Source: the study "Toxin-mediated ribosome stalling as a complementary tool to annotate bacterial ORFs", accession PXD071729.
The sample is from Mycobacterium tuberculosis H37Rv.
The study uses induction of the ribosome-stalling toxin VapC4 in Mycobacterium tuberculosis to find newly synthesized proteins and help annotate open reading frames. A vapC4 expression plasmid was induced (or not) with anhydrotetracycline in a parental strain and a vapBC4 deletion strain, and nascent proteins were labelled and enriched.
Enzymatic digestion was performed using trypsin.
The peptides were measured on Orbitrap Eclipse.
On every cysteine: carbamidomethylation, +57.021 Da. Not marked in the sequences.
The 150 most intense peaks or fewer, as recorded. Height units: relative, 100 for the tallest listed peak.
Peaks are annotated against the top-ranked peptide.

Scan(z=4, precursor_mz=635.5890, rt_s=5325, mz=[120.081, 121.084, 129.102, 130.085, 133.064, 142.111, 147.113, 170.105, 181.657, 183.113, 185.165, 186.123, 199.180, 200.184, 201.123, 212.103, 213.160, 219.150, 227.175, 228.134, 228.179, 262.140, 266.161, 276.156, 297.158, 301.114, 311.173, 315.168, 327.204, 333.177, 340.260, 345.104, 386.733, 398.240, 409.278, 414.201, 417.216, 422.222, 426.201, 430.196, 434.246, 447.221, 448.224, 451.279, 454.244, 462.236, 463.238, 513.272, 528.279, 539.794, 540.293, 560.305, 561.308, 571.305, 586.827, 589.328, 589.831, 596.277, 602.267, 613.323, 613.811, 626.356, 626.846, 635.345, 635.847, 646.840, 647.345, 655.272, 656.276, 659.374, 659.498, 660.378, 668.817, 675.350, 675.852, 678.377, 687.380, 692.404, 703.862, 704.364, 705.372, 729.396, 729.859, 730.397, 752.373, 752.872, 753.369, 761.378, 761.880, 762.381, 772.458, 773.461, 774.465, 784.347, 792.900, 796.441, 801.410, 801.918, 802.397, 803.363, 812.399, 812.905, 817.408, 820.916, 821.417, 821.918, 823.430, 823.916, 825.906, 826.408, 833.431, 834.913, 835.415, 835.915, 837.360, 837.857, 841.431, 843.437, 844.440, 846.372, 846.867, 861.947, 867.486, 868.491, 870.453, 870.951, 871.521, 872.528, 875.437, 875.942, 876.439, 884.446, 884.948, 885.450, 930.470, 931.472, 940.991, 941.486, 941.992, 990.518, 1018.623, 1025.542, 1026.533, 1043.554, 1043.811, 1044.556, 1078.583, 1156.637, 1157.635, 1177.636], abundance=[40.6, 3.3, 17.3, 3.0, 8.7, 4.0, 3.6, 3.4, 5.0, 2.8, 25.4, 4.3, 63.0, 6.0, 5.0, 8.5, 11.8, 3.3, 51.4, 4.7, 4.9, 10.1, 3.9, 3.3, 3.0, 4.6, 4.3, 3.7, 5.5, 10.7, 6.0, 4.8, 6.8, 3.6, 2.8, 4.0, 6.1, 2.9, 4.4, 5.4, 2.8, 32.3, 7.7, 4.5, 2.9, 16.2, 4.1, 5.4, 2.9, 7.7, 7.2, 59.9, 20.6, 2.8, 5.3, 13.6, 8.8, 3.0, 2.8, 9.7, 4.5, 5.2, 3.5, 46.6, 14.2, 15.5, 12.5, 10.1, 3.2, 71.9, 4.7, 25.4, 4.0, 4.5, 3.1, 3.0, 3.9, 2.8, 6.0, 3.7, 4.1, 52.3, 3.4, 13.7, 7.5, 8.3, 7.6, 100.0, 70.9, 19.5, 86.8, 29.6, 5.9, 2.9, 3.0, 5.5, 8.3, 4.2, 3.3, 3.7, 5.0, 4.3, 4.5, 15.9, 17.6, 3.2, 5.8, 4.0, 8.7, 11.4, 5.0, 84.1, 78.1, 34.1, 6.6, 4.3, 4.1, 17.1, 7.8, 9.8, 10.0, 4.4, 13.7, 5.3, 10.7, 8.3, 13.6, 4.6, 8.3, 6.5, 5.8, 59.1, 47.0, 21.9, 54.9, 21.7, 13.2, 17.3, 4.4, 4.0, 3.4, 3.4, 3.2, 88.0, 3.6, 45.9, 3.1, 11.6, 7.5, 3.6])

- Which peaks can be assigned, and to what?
  147.113 = y1 +K; 262.140 = y2 +D; 333.177 = y3 +A; 447.221 = y4 +N; 560.305 = y5 +I; 659.374 = y6 +V; 772.458 = y7 +I; 386.733 = y7(2+); 871.521 = y8 +V; 186.123 = b2 +GK; 451.279 = b4 +HK; 796.441 = b7 +PTF; 867.486 = b8 +A; 434.246 = b8(2+); 1078.583 = b10 +PN; 539.794 = b10(2+); 589.328 = b11(2+) +V; 646.840 = b12(2+) +D; 675.350 = b13(2+) +G; 703.862 = b14(2+) +G; 761.378 = b15(2+) +D; 834.913 = b16(2+) +F; 884.446 = b17(2+) +V; 940.991 = b18(2+) +I; 990.518 = b19(2+) +V; 129.102 = y1-H2O; 130.085 = y1-NH3; 315.168 = y3-H2O; 430.196 = y4-NH3; 752.373 = b15-H2O(2+); 752.872 = b15-NH3(2+); 825.906 = b16-H2O(2+); 875.437 = b17-H2O(2+); 185.165 = int. VI-CO; 212.103 = int. PN; 213.160 = int. VI; 228.134 = int. IN; 266.161 = int. KH; 301.114 = int. NAD; 311.173 = int. PNV; 327.204 = int. KPT; 345.104 = int. DGGD; 398.240 = int. VINA; 414.201 = int. INAD; 417.216 = int. PTFA; 426.201 = int. PNVD; 120.081 = immonium F; 121.084 = immonium F M+1; 448.224 = y4 M+1; 540.293 = b10(2+) M+1; 589.831 = b11(2+) M+1; 647.345 = b12(2+) M+1; 660.378 = y6 M+1; 675.852 = b13(2+) M+1; 704.364 = b14(2+) M+1; 753.369 = b15-NH3(2+) M+1; 761.880 = b15(2+) M+1; 762.381 = b15(2+) M+2; 773.461 = y7 M+1; 774.465 = y7 M+2; 826.408 = b16-H2O(2+) M+1; 835.415 = b16(2+) M+1; 835.915 = b16(2+) M+2; 868.491 = b8 M+1; 872.528 = y8 M+1; 875.942 = b17-H2O(2+) M+1; 876.439 = b17-H2O(2+) M+2; 884.948 = b17(2+) M+1; 885.450 = b17(2+) M+2; 941.486 = b18(2+) M+1; 941.992 = b18(2+) M+2

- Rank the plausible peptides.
  GKHKPTFAPNVDGGDFVIVINADK
Confidence in the match: 99%
Looks chimeric with: ILLSNPAVWEK, 2+, precursor 635.36. Ions: 227.175 = b2; 276.156 = y2; 340.260 = b3; 462.236 = y3; 561.308 = y4; 729.396 = y6; 843.437 = y7; 930.470 = y8; 1043.554 = y9; 1156.637 = y10